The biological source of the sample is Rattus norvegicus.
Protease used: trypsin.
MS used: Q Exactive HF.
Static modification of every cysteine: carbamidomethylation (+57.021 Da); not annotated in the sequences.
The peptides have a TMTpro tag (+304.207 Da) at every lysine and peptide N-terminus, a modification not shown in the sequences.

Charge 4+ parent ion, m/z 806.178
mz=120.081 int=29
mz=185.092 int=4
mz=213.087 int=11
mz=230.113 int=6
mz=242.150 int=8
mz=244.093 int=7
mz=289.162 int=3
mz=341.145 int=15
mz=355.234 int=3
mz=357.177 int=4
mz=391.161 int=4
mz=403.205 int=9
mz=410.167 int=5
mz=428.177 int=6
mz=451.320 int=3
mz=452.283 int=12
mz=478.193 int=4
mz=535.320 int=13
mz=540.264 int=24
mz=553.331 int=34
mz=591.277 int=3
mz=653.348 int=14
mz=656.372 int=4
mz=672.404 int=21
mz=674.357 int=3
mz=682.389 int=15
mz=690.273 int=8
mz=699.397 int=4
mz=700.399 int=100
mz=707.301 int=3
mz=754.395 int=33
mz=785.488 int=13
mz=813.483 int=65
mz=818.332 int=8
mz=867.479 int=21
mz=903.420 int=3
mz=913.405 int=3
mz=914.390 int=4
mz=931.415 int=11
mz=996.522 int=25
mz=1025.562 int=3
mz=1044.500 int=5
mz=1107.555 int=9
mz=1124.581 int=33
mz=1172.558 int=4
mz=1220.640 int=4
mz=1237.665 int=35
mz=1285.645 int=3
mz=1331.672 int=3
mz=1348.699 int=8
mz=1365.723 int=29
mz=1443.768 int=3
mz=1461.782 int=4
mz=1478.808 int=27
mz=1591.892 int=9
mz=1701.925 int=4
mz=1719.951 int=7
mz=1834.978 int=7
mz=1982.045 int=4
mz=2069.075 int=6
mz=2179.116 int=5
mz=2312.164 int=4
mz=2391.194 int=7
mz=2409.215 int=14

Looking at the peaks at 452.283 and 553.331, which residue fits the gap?
The gap equals 101.048 and corresponds to threonine (T), which has a residue mass of 101.048.

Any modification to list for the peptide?
Modifications to report: none.

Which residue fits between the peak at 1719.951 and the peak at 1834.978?
Here the gap is 115.027, a match for aspartate (D) with its residue mass of 115.027.

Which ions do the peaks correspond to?
y2 (289.162); y3 (403.205); y4 (540.264); y5 (653.348); y6 (754.395); y7 (867.479); y8 (996.522); y9 (1124.581); y10 (1237.665); y11 (1365.723); y12 (1478.808); y13 (1591.892); y14 (1719.951); y15 (1834.978); y16 (1982.045); y17 (2069.075); y19 (2312.164); y20 (2409.215); b1 (452.283); b2 (553.331); b3 (700.399); b4 (813.483); b6 (1025.562); y9-NH3 (1107.555); y10-NH3 (1220.640); y11-NH3 (1348.699); y11-H2O^2 (674.357); y12-NH3 (1461.782); y14-H2O (1701.925); y18-H2O (2179.116); y20-H2O (2391.194); b2-H2O (535.320); b3-H2O (682.389); a3 (672.404); a4 (785.488); int(PD-CO) (185.092); int(PD) (213.087); int(QL) (242.150); int(DQ) (244.093); int(PDQ) (341.145); int(QLL) (355.234); int(DQL) (357.177); int(FDQ) (391.161); int(PDQS) (428.177); int(DQSF) (478.193); int(PDQSFD) (690.273); immonium F (120.081)

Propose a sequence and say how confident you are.
  FTFIPDQSFDQLLQLQEITLHNNR	99%

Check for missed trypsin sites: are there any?
None present.